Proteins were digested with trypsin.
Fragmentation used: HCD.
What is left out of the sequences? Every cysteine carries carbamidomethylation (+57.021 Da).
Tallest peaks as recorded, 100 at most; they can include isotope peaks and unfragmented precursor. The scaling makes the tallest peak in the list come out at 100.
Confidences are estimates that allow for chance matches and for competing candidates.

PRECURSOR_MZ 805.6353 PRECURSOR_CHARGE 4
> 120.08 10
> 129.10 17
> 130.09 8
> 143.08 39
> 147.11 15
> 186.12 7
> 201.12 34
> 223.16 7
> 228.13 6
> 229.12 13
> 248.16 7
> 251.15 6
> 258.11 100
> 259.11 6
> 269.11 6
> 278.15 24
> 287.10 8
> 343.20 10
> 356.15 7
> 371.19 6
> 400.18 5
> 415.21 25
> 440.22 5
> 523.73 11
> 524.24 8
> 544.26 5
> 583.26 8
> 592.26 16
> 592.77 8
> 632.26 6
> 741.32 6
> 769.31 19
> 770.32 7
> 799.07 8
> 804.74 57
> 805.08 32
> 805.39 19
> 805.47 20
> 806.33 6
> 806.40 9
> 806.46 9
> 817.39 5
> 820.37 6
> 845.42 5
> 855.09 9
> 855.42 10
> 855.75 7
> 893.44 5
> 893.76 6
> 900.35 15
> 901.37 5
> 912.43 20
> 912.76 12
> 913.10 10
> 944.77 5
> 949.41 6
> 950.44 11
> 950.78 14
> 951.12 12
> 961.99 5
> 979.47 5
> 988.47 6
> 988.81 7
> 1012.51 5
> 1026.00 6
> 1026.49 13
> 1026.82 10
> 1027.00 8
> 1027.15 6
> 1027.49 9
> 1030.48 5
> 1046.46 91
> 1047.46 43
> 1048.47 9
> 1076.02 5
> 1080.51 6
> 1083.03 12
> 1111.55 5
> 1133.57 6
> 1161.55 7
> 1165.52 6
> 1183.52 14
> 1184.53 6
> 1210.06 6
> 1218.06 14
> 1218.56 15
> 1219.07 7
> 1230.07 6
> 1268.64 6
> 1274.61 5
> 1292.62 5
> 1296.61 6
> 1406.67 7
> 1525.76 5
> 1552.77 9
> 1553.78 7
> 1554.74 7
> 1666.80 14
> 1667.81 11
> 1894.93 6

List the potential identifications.
AADLNGDLTATREEFTAFLHPEEFEHMK
Conf.: 99%

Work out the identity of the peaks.
y1 (147.11), y2 (278.15), y3 (415.21), y4 (544.26), y6 (820.37), y7 (949.41), y8 (1046.46), y8²⁺ (523.73), y9 (1183.52), y9²⁺ (592.26), y10 (1296.61), y20³⁺ (817.39), y21³⁺ (855.09), y22³⁺ (893.44), y23³⁺ (912.43), y24³⁺ (950.44), y26³⁺ (1026.49), b2 (143.08), b3 (258.11), b4 (371.19), y1-H2O (129.10), y1-NH3 (130.09), y9-H2O (1165.52), y9-H2O²⁺ (583.26), y17-NH3²⁺ (1080.51), a4 (343.20), int DL-CO (201.12), int LH-CO (223.16), int LN (228.13), int DL (229.12), int LH (251.15), int HM (269.11), int NGD (287.10), int PEE (356.15), int DLNG (400.18), int PEEFE (632.26), int PEEFEH (769.31), imm F (120.08), b3 13C (259.11), y8²⁺ 13C (524.24), y9²⁺ 13C (592.77), y21³⁺ 13C (855.42), y21³⁺ 13C2 (855.75), y22³⁺ 13C (893.76), y23³⁺ 13C (912.76), y23³⁺ 13C2 (913.10), y24³⁺ 13C (950.78), y24³⁺ 13C2 (951.12), y26³⁺ 13C (1026.82), y26³⁺ 13C2 (1027.15), y26³⁺ 13C3 (1027.49), y8 13C (1047.46), y8 13C2 (1048.47)

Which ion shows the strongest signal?
Ion: b3. m/z: 258.11. Corresponds to the first 3 residues (AAD), charge 1+.